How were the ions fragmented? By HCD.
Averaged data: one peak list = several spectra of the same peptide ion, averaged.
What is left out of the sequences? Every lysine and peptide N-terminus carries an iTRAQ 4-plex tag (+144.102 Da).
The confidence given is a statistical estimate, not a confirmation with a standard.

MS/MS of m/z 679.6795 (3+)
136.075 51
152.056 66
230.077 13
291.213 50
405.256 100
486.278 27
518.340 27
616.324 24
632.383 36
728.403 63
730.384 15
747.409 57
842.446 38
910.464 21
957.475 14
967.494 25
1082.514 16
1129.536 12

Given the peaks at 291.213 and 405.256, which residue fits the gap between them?
The step is 114.043; asparagine (N) has residue mass 114.043 and matches it.

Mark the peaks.
291.213 = y1+, 405.256 = y2+, 518.340 = y3+, 632.383 = y4+, 747.409 = y5+, 910.464 = y6+, 967.494 = y7+, 486.278 = b3+, 728.403 = b5+, 842.446 = b6+, 730.384 = y5-NH3+, 230.077 = int(DN), 136.075 = imm(Y)

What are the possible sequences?
#1 NINELNNNGYDNINK [99%]

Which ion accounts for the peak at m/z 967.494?
m/z 967.494 corresponds to y7+, i.e. the last 7 residues (GYDNINK), charge 1+.